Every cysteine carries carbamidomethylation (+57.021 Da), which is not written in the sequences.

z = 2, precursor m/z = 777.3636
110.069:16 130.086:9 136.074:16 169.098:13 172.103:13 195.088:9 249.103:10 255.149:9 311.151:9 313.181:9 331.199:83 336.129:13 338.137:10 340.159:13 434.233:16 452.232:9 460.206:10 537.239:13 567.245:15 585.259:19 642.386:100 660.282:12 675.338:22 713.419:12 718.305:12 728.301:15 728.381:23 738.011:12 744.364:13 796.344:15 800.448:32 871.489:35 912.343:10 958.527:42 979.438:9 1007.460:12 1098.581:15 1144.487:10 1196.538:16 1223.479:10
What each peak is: {"y1-NH3": 130.086, "internal AP": 169.098, "y3-H2O": 313.181, "y3": 331.199, "b5-H2O": 340.159, "b8-H3PO4": 585.259, "y6": 642.386, "y7": 713.419, "precursor-H3PO4++": 728.381, "y8": 800.448, "y9": 871.489, "b11": 912.343, "y10": 958.527, "y12-H3PO4": 1098.581, "y12": 1196.538}
Sequences that fit:
1) GAASAS[+79.9663]ASASAPTLPSK (75%)
2) GAAS[+79.9663]ASASASAPTLPSK (10%)

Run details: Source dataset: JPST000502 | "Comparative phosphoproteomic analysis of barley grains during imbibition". Embryos from imbibed half-grains were extracted in 8 M urea, digested with Lys-C and trypsin, and SDB-XC desalted. Phosphopeptides were enriched by HAMMOC titania tips and analysed by LC-MS/MS on a TripleTOF 5600. Conditions of this sample: organism: Hordeum vulgare; strain: Golden Promise; material: embryo; extract: phosphopeptide enrichment (HAMMOC, titania). enzyme=trypsin. The data come from TripleTOF 5600.